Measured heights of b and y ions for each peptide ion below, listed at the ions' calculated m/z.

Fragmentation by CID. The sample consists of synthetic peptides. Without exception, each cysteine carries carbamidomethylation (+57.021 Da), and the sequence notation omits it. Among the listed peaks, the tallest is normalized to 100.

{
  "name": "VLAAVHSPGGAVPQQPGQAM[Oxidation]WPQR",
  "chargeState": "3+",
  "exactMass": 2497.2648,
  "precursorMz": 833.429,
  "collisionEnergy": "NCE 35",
  "mz_array": [355.23, 400.23, 445.25, 480.77, 530.30, 543.76, 578.83, 586.31, 591.36, 607.79, 642.86, 671.82, 678.39, 706.89, 720.35, 733.35, 755.41, 769.88, 775.45, 783.92, 804.38, 805.40, 847.95, 883.47, 889.49, 910.95, 932.44, 954.46, 956.99, 960.53, 989.46, 1022.99, 1050.03, 1059.59, 1072.53, 1086.51, 1098.55, 1108.04, 1143.56, 1156.65, 1162.58, 1214.57, 1284.71, 1412.76, 1439.68],
  "intensity_array": [2, 5, 1, 2, 2, 17, 2, 5, 1, 2, 2, 3, 3, 19, 100, 5, 3, 14, 4, 2, 9, 9, 2, 3, 1, 2, 2, 2, 4, 6, 2, 2, 13, 53, 2, 22, 1, 1, 2, 1, 1, 3, 2, 4, 3],
  "annotation": ["b4", "y3", "b10(2+)", "b11(2+)", "b12(2+)", "y9(2+)", "b13(2+)", "y4", "b6", "y10(2+)", "b14(2+)", "y11(2+)", "b7", "b15(2+)", "y12(2+)", "y5", "b16(2+)", "y13(2+)", "b8", "b17(2+)", "y6", "y14(2+)", "b18(2+)", "b19(2+)", "b10", "y17(2+)", "y7", "y18(2+)", "b20(2+)", "b11", "y8", "y19(2+)", "b21(2+)", "b12", "y20(2+)", "y9", "b22(2+)", "y21(2+)", "y22(2+)", "b13", "b23(2+)", "y10", "b14", "b15", "y12"]
}

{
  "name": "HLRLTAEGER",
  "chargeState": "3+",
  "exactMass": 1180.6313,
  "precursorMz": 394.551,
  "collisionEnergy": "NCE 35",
  "mz_array": [175.12, 204.13, 251.15, 281.14, 311.20, 346.71, 361.18, 388.20, 411.24, 439.75, 466.25, 490.23, 504.27, 522.79, 561.26, 621.38, 662.31, 692.42, 775.39],
  "intensity_array": [9, 4, 5, 1, 5, 6, 15, 27, 7, 6, 18, 14, 10, 100, 8, 1, 2, 2, 2],
  "annotation": ["y1", "b3(2+)", "b2", "y5(2+)", "b5(2+)", "b6(2+)", "y3", "y7(2+)", "b7(2+)", "b8(2+)", "y8(2+)", "y4", "b9(2+)", "y9(2+)", "y5", "b5", "y6", "b6", "y7"]
}

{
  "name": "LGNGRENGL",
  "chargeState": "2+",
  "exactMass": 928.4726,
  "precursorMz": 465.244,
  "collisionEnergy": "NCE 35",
  "mz_array": [171.11, 189.12, 285.16, 342.18, 371.19, 380.19, 399.70, 408.70, 432.21, 498.28, 588.31, 627.32, 645.33, 741.36, 759.37, 798.39, 816.40],
  "intensity_array": [26, 26, 21, 16, 37, 100, 32, 63, 16, 21, 11, 26, 53, 47, 68, 26, 58],
  "annotation": ["b2", "y2", "b3", "b4", "b7(2+)", "y7(2+)", "b8(2+)", "y8(2+)", "y4", "b5", "y5", "b6", "y6", "b7", "y7", "b8", "y8"]
}

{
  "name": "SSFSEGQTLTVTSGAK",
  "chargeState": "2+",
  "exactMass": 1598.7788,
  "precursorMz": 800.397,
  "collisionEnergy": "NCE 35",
  "mz_array": [275.17, 322.14, 362.20, 409.17, 439.25, 463.25, 503.28, 531.79, 538.21, 562.32, 595.24, 596.31, 639.83, 663.37, 713.36, 723.29, 756.88, 776.45, 824.34, 877.50, 937.43, 1005.56, 1038.47, 1062.58, 1137.54, 1191.62, 1238.59, 1278.65, 1325.62, 1425.72, 1453.68],
  "intensity_array": [6, 2, 12, 6, 1, 51, 5, 5, 13, 27, 4, 3, 15, 77, 68, 15, 6, 39, 8, 65, 19, 21, 8, 100, 12, 24, 7, 19, 3, 2, 6],
  "annotation": ["y3", "b3", "y4", "b4", "y9(2+)", "y5", "y10(2+)", "y11(2+)", "b5", "y6", "b6", "y12(2+)", "y13(2+)", "y7", "y14(2+)", "b7", "y15(2+)", "y8", "b8", "y9", "b9", "y10", "b10", "y11", "b11", "y12", "b12", "y13", "b13", "y14", "b15"]
}

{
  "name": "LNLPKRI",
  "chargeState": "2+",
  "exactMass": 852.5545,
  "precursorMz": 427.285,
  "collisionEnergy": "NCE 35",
  "mz_array": [228.13, 257.18, 288.20, 313.72, 341.22, 361.74, 370.74, 416.30, 513.35, 626.43, 740.48],
  "intensity_array": [60, 2, 2, 14, 12, 8, 66, 3, 100, 27, 5],
  "annotation": ["b2", "y4(2+)", "y2", "y5(2+)", "b3", "b6(2+)", "y6(2+)", "y3", "y4", "y5", "y6"]
}

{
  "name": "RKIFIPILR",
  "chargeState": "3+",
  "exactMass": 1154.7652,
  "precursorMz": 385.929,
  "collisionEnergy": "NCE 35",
  "mz_array": [175.12, 249.67, 273.18, 285.20, 288.20, 306.22, 329.72, 378.25, 398.29, 401.29, 434.79, 491.33, 498.34, 500.34, 545.36, 611.42, 658.44],
  "intensity_array": [1, 69, 2, 2, 8, 3, 65, 1, 11, 9, 1, 1, 100, 3, 4, 1, 22],
  "annotation": ["y1", "y4(2+)", "b4(2+)", "b2", "y2", "y5(2+)", "b5(2+)", "b6(2+)", "b3", "y3", "b7(2+)", "b8(2+)", "y4", "y8(2+)", "b4", "y5", "b5"]
}